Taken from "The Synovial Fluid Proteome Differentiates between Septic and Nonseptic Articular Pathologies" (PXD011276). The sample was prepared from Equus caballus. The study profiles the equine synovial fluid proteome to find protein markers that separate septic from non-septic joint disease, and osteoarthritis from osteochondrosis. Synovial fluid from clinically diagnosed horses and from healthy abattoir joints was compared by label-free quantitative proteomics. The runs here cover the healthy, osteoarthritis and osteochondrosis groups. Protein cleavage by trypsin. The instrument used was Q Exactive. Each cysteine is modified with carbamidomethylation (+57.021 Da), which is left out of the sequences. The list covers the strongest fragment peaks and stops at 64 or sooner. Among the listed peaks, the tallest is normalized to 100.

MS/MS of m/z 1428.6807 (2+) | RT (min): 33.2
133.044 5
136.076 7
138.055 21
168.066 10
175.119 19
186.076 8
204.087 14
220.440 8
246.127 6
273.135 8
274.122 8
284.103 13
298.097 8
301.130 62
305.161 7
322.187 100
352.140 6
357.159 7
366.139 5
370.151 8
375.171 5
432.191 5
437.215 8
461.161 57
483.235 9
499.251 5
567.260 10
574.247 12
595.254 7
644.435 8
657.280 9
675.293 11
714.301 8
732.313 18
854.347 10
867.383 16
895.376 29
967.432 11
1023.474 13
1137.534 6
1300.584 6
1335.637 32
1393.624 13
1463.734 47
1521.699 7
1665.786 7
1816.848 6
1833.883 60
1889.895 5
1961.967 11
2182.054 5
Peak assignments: y1 (175.119), y2 (322.187), y3 (437.215), y6 (854.347), y7 (967.432), y9 (1137.534), y11 (1335.637), y12 (1463.734), y14 (1665.786), y16 (1833.883), y17 (1961.967), y19 (2182.054), b2 (301.130), b3 (461.161), b4 (574.247), b5 (675.293), b6 (732.313), b7 (895.376), b8 (1023.474), b12 (1393.624), y2-NH3 (305.161), y16-NH3 (1816.848), b5-H2O (657.280), b6-H2O (714.301), a2 (273.135), a7 (867.383), int(CL-CO) (246.127), int(CL) (274.122), int(HC) (298.097), int(CLT-H2O) (357.159), int(CLT) (375.171), int(CLTG) (432.191), int(PASDK) (499.251), imm C(cam) (133.044), imm Y (136.076)
Possible identities:
* YHCLTGYKPASDKPTAVICQEDFR - almost certain, 99%
PTMs: only the fixed ones
Molecular formula: C125H190N34O39S2
Share of listed intensity explained: 82%
Cleavages seen: 16 of 23
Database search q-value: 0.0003
Protein's organism: Equus caballus
Neutral mass: 2855.347 Da